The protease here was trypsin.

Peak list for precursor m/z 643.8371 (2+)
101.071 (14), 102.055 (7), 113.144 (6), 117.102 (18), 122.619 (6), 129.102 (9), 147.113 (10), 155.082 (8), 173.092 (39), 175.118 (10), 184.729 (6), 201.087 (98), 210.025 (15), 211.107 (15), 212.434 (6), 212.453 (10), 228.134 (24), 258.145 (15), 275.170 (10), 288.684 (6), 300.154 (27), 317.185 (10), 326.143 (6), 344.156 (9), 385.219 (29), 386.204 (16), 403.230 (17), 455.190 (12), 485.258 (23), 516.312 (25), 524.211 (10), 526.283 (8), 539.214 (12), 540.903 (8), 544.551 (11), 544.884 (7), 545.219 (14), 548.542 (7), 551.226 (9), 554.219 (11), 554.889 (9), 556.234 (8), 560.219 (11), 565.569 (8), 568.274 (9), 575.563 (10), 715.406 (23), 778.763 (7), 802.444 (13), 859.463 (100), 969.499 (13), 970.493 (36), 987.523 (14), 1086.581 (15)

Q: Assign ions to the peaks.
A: 859.46 = y8 | 201.09 = b2 | 173.09 = a2 | 970.49 = y9-17 | 385.22 = y3-18 | 300.15 = b3 | 516.31 = y4 | 228.13 = internal-VQ | 485.26 = y9-18^2 | 715.41 = y6 | 403.23 = y3 | 386.20 = y3-17 | 1086.58 = y10 | 258.15 = y2-17 | 101.07 = immonium Q | 987.52 = y9 | 802.44 = y7 | 969.50 = y9-18 | 147.11 = y1 | 275.17 = y2 | 344.16 = internal-QGSA | 129.10 = y1-18 | 102.06 = immonium E

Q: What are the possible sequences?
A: AEVQGSAQIQQK [99%]

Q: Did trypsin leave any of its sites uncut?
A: Zero missed sites.

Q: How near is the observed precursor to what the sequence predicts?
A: Theory gives m/z 643.8386; the error is then -2.3 ppm.

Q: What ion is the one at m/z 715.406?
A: mz=715.406; ion=y6; description=the last 6 residues (AQIQQK), charge 1+